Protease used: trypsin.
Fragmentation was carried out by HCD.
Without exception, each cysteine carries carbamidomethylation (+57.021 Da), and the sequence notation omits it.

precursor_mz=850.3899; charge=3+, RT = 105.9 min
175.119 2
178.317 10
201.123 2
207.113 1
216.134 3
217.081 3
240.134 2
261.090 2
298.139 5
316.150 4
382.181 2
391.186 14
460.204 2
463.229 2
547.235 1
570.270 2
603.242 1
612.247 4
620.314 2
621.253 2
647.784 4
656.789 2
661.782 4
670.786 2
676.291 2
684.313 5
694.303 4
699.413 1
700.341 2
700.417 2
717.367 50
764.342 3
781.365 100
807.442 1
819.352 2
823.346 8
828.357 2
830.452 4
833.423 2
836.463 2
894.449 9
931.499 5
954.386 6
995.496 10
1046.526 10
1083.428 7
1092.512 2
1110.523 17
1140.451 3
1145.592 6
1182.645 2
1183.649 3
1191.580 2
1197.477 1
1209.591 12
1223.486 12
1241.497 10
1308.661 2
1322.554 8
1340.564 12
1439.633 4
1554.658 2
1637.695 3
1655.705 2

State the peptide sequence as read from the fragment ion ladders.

The precursor at m/z 850.3899, charge 3+, has a neutral mass of 2548.148 Da.

y series, C-terminal end first, starting from the mass of water plus a proton (19.018):
y1 175.119: +156.101 = R
y ion 570.270: +395.151 = an open gap
y ion 684.313: +114.043 = N
y ion 781.365: +97.052 = P
y ion 894.449: +113.084 = L/I
y ion 995.496: +101.047 = T
y ion 1110.523: +115.027 = D
y ion 1209.591: +99.068 = V
y ion 1308.661: +99.070 = V
Interval from the last y ion to the full peptide (MH+): 1240.49 = an open gap

The b-ion series, read from the N-terminus, with a start of 1.007 (one proton):
b2 216.134: +215.127 = tentatively K + S, order unknown
b4 460.204: +244.070 = tentatively D + E, or M(+15.99) + P, order unknown
b5 547.235: +87.031 = S
b6 694.303: +147.068 = F
b7 823.346: +129.043 = E
b8 954.386: +131.040 = M
b9 1083.428: +129.042 = E
b10 1140.451: +57.023 = G
b11 1241.497: +101.046 = T
b12 1340.564: +99.067 = V
b13 1439.633: +99.069 = V
b14 1554.658: +115.025 = D
b15 1655.705: +101.047 = T

These steps get as far as [215.127 Da][244.070 Da]SFEMEGTVVDTLPN[395.151 Da]R, leaving the gaps open. L is written for L/I.

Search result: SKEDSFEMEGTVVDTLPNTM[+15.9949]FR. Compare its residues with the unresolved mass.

Gap 215.127 -> SK (215.127)
Gap 244.070 -> ED (244.070)
Gap 395.151 -> TM[+15.9949]F (395.151)
Whole peptide: calculated 2548.146 Da, measured 2548.148.

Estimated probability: 99%
Peak assignments:
175.12 y1+
201.12 internal-TV
216.13 b2+
217.08 internal-DT
261.09 internal-EM
298.14 internal-VDT-H2O
316.15 internal-VDT
382.18 y6-H2O++
391.19 y6++
460.20 b4+
547.24 b5+
570.27 y4+
612.25 b11-H2O++
620.31 y5-CH4SO+
621.25 b11++
661.78 b12-H2O++
670.79 b12++
676.29 b6-H2O+
684.31 y5+
694.30 b6+
717.37 y6-CH4SO+
764.34 y6-NH3+
781.37 y6+
819.35 b15-H2O++
823.35 b7+
828.36 b15++
830.45 y7-CH4SO+
894.45 y7+
931.50 y8-CH4SO+
954.39 b8+
995.50 y8+
1046.53 y9-CH4SO+
1083.43 b9+
1092.51 y9-H2O+
1110.52 y9+
1140.45 b10+
1145.59 y10-CH4SO+
1191.58 y10-H2O+
1209.59 y10+
1223.49 b11-H2O+
1241.50 b11+
1308.66 y11+
1322.55 b12-H2O+
1340.56 b12+
1439.63 b13+
1554.66 b14+
1637.70 b15-H2O+
1655.71 b15+